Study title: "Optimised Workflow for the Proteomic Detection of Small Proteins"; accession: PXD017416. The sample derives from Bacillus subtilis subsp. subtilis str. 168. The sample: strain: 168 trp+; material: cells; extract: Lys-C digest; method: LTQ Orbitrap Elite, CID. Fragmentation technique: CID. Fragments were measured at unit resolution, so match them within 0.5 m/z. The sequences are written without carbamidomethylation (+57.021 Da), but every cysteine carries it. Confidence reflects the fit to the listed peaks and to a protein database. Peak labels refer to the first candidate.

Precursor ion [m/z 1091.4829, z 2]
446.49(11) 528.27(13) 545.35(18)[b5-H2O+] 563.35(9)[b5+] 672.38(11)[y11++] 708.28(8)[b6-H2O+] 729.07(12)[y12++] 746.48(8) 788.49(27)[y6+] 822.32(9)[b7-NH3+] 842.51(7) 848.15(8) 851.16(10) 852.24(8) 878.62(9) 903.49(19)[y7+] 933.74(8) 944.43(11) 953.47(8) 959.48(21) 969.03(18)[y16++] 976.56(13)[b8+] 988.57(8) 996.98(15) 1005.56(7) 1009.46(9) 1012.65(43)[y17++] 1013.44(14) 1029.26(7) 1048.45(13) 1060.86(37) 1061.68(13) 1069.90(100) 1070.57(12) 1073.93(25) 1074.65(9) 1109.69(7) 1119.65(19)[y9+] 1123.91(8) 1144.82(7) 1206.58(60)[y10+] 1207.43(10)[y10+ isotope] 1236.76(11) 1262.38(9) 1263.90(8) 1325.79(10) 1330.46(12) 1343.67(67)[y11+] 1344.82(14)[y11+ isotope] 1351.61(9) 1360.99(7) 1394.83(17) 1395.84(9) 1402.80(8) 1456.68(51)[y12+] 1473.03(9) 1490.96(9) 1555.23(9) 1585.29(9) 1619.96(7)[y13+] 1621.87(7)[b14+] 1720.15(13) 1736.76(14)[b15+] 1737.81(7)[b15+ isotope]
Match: [+43.0058]-DSSETYLHSTDDLNDWIK
How sure: 80%
Neutral mass: 2180.951 Da